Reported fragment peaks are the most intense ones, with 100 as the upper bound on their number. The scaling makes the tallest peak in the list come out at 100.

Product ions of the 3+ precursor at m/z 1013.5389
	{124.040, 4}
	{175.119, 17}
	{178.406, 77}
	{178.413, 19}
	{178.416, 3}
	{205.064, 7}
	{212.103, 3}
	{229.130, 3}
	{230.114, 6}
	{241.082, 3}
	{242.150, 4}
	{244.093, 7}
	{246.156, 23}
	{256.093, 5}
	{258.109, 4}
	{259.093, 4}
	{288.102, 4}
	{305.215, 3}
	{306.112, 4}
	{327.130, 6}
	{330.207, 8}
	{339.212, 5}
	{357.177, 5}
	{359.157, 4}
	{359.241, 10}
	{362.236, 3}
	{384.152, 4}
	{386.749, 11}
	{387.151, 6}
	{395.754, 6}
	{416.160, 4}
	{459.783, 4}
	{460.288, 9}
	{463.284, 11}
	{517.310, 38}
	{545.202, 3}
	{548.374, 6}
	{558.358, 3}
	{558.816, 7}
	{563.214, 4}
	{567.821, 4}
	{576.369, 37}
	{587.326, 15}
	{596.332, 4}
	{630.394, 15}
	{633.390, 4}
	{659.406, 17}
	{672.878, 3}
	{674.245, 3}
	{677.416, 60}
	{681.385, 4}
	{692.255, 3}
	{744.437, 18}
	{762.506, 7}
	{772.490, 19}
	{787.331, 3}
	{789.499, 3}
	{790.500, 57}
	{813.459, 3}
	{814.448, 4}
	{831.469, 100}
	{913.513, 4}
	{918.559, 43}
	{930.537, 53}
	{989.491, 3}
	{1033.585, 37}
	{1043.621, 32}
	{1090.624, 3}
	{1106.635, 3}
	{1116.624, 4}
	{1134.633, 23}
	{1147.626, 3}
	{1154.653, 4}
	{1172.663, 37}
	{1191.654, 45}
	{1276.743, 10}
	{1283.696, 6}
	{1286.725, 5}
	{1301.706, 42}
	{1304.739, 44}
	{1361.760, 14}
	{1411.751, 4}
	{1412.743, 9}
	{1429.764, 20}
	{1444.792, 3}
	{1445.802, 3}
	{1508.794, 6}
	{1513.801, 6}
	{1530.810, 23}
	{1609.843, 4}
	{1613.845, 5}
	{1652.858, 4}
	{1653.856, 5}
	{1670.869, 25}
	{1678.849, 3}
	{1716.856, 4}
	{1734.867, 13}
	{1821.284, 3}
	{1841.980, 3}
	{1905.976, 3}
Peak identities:
| m/z | ion |
|---|---|
| 175.119 | y1 |
| 246.156 | y2 |
| 359.241 | y3 |
| 460.288 | y4 |
| 517.310 | y5 |
| 630.394 | y6 |
| 744.437 | y7 |
| 831.469 | y8 |
| 930.537 | y9 |
| 1043.621 | y10 |
| 1172.663 | y11 |
| 1301.706 | y12 |
| 1429.764 | y13 |
| 1530.810 | y14 |
| 1734.867 | y16 |
| 362.236 | b1 |
| 463.284 | b2 |
| 576.369 | b3 |
| 677.416 | b4 |
| 790.500 | b5 |
| 918.559 | b6 |
| 1033.585 | b7 |
| 1134.633 | b8 |
| 1191.654 | b9 |
| 1304.739 | b10 |
| 1361.760 | b11 |
| 1508.794 | b12 |
| 1609.843 | b13 |
| 229.130 | y2-NH3 |
| 813.459 | y8-H2O |
| 814.448 | y8-NH3 |
| 913.513 | y9-NH3 |
| 1154.653 | y11-H2O |
| 1283.696 | y12-H2O |
| 1411.751 | y13-H2O |
| 1412.743 | y13-NH3 |
| 1613.845 | y15-CH4SO |
| 1670.869 | y16-CH4SO |
| 1716.856 | y16-H2O |
| 558.358 | b3-H2O |
| 659.406 | b4-H2O |
| 772.490 | b5-H2O |
| 1116.624 | b8-H2O |
| 1286.725 | b10-H2O |
| 1444.792 | b12-CH4SO |
| 548.374 | a3 |
| 762.506 | a5 |
| 1106.635 | a8 |
| 1276.743 | a10 |
| 205.064 | internal GM[+15.9949] |
| 212.103 | internal TQ-H2O |
| 230.114 | internal TQ |
| 241.082 | internal EE-H2O |
| 242.150 | internal IQ |
| 244.093 | internal QD |
| 258.109 | internal QE |
| 259.093 | internal EE |
| 288.102 | internal GM[+15.9949]T-H2O |
| 306.112 | internal GM[+15.9949]T |
| 357.177 | internal IQD |
| 359.157 | internal TQE |
| 387.151 | internal QEE |
| 305.215 | intact tag |
| 1445.802 | b12-CH4SO 13C |
Leading candidate: [+304.2071]-GTITIQDTGIGM[+15.9949]TQEELVSNLGTIAR [0.99]
PTMs: a TMTpro tag on the N-terminus and oxidation on M12
Precursor error: +0.7 ppm
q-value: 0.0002
Taxon: Homo sapiens
Neutral mass: 3037.595 Da

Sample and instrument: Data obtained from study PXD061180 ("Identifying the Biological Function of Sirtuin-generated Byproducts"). Derived from Homo sapiens. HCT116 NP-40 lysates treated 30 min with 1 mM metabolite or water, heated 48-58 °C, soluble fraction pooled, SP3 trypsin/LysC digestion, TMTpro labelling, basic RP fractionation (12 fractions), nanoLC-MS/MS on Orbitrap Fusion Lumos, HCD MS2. Recorded for this sample: strain: HCT116; material: cell lysate; extract: soluble fraction after 48-58 °C heat gradient; multiplexed treatments: water control, O-acetyl-ADP-ribose, ADP-ribose, nicotinamide, NAD, AMP (1 mM each). The proteins were cleaved with trypsin. Acquisition details: instrument Orbitrap Fusion Lumos, fragmentation HCD.